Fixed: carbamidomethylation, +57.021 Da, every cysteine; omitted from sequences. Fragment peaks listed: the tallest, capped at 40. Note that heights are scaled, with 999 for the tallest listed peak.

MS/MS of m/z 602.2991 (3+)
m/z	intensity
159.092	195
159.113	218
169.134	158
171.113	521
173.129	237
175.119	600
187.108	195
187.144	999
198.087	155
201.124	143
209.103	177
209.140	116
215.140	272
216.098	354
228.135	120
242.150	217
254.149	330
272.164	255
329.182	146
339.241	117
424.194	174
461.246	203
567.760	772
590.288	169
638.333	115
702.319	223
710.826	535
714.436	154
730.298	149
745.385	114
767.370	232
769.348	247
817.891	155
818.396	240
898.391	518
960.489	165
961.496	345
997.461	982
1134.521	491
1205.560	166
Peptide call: no peptide assigned
Measured neutral mass: 1803.875 Da

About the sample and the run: The sample under study is from Cupriavidus metallidurans CH34. Sample conditions: medium: Tris-buffered mineral salt medium with sodium gluconate. Proteins were proteolysed with trypsin. Instrument: Orbitrap Exploris 480 (fragmentation by HCD).